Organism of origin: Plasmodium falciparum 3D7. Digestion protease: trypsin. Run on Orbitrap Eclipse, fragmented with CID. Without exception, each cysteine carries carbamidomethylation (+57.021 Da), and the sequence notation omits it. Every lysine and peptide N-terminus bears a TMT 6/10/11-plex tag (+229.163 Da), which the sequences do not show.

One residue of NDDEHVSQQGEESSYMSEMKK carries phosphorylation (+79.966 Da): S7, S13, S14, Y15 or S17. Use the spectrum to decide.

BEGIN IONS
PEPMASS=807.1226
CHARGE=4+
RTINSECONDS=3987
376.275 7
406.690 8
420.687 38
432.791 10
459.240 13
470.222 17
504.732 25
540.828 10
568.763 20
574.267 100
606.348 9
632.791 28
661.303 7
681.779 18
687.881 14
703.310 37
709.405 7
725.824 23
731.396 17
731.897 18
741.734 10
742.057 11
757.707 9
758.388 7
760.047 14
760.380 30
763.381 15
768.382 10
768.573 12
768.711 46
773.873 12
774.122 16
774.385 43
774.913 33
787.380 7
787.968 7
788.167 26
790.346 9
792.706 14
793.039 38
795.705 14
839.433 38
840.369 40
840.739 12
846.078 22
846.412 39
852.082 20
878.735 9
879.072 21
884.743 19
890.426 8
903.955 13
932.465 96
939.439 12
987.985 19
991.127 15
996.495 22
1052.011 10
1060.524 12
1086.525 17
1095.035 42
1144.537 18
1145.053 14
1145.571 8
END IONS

The modification is assigned to S7: NDDEHVS[Phospho]QQGEESSYMSEMKK. Localization to S7 is in line with y9^2 at 774.913, y10^2 at 839.433 and y12^2 at 932.465; localization to S13 is not. The fragment evidence, y9^2 at 774.913, y10^2 at 839.433 and y12^2 at 932.465, agrees with S7 but not with S14. S7, not Y15, is consistent with y9^2 at 774.913, y10^2 at 839.433 and y12^2 at 932.465.

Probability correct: 99%
Assignments: 376.275 y1 | 420.687 b5^2 | 432.791 y3^2 | 459.240 b2 | 470.222 b6^2 | 504.732 b7-H3PO4^2 | 540.828 y5^2 | 568.763 b8-H3PO4^2 | 574.267 b3 | 606.348 y6^2 | 632.791 b9-H3PO4^2 | 661.303 b10-H3PO4^2 | 681.779 b9^2 | 687.881 y7^2 | 703.310 b4 | 725.824 b11-H3PO4^2 | 731.396 y8^2 | 731.897 y8^2 isotope | 774.913 y9^2 | 790.346 b12-H3PO4^2 | 839.433 y10^2 | 840.369 b5 | 884.743 y18^3 | 903.955 y11^2 | 932.465 y12^2 | 939.439 b6 | 987.985 y13-NH3^2 | 996.495 y13^2 | 1052.011 y14-NH3^2 | 1060.524 y14^2 | 1095.035 y15-H3PO4^2